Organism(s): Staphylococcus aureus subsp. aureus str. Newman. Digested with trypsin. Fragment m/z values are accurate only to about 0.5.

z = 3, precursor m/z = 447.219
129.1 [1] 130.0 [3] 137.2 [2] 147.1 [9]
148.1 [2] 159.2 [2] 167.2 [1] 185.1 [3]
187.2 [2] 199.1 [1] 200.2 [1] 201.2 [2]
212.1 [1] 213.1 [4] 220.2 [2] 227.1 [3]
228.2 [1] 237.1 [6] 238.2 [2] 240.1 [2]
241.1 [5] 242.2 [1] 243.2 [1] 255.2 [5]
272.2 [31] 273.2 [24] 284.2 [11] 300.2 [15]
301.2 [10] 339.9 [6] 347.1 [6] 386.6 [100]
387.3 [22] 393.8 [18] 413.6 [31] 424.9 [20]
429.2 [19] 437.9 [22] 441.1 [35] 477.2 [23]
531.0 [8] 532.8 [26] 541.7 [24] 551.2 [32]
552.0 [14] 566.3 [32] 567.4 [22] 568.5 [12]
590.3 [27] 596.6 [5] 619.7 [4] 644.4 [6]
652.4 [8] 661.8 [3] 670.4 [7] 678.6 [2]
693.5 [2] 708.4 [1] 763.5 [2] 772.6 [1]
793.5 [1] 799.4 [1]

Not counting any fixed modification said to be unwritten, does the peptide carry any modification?
Yep: carbamidomethylation on C1, a heavy SILAC label on K5 and a heavy SILAC label on R10.

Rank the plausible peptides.
C[+57.0215]PEFK[+8.0142]EQEVR[+10.0083] (confidence 0.99)

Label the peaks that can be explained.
[(284.2, "y(2) +VR[+10.0083]"), (413.6, "y(3) +E"), (541.7, "y(4) +Q"), (477.2, "y(7)++ +FK[+8.0142]E")]

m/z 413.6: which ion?
The ion y(3) accounts for m/z 413.6: the last 3 residues (EVR), charge 1+.